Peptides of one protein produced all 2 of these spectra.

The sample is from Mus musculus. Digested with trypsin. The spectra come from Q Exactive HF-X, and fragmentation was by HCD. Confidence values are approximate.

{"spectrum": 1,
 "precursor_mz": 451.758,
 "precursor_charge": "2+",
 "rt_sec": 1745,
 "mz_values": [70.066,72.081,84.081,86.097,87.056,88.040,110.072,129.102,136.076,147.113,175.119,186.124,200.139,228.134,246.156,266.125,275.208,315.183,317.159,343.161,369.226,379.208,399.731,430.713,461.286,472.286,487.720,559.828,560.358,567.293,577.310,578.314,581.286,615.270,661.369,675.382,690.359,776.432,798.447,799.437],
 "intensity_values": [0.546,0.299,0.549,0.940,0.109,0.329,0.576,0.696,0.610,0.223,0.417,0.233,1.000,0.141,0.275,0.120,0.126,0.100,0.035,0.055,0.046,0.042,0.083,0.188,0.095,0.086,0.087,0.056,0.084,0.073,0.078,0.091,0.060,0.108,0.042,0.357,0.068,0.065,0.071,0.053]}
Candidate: NIDVWKK
Probability: 99%
Peak annotations:
147.11  y1
275.21  y2
461.29  y3
560.36  y4
675.38  y5
228.13  b2
343.16  b3
129.10  y1-H2O
87.06  a1
200.14  a2
72.08  imm. V
84.08  imm. K-NH3
86.10  imm. L/I
88.04  imm. D

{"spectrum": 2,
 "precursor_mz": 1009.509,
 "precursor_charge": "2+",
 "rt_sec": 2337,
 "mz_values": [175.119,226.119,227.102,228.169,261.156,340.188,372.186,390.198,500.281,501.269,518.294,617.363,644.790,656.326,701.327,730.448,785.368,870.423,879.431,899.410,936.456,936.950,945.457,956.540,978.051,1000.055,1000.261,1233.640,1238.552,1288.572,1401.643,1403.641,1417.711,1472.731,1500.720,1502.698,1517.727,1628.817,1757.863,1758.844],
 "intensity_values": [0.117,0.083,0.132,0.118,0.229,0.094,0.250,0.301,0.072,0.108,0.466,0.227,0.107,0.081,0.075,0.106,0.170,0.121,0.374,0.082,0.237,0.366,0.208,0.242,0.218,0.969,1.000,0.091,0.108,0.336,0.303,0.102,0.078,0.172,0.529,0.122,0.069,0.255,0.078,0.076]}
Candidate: RGQAGWEGGYPEIVKENK
Probability: 99%
Peak annotations:
261.16  y2
390.20  y3
518.29  y4
617.36  y5
730.45  y6
956.54  y8
1233.64  y11
656.33  b6
785.37  b7
899.41  b9
1288.57  b12
644.79  b12²⁺
1401.64  b13
701.33  b13²⁺
1500.72  b14
1628.82  b15
1757.86  b16
879.43  b16²⁺
936.46  b17²⁺
372.19  y3-H2O
500.28  y4-H2O
501.27  y4-NH3
870.42  b16-H2O²⁺
1472.73  a14
227.10  internal PE
228.17  internal VK
340.19  internal PEI
936.95  b17²⁺ iso1

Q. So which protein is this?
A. RNA cytosine C(5)-methyltransferase NSUN2 (Nsun2, Q1HFZ0).

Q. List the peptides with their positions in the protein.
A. RGQAGWEGGYPEIVKENK (29-46), NIDVWKK (280-286).

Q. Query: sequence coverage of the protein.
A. 25 of the 757 residues, or 3%.